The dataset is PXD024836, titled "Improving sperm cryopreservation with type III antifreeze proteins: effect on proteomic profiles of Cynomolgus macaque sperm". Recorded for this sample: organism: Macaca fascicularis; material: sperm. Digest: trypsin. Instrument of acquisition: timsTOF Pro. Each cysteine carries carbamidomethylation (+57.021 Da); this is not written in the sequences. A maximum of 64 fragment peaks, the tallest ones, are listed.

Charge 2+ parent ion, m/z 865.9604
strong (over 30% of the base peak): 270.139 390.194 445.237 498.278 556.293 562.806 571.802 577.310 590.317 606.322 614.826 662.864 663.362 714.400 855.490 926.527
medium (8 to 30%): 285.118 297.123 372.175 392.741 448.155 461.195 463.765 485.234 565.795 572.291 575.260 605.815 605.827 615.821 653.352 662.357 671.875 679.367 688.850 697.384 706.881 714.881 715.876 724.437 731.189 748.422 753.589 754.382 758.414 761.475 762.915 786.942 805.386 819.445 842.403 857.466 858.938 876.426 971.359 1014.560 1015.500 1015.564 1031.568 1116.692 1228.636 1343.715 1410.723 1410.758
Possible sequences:
1. TPFVSPLLASQSLSIGN, fairly high, 85%
PTMs: none
Backbone bonds with an ion: 6 of 16
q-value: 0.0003
Residues whose order the peaks leave open: T1-V4, S5-L8, S10-Q11, S14-N17
Labelled peaks:
| m/z | ion |
|---|---|
| 390.194 | y_4 |
| 445.237 | b_4 |
| 572.291 | y_6-H2O |
| 590.317 | y_6 |
| 805.386 | y_8 |
| 855.490 | b_8 |
| 857.466 | precursor-NH3++ |
| 876.426 | y_9 |
| 926.527 | b_9 |
| 1228.636 | b_12 |
| 1410.758 | b_14-H2O |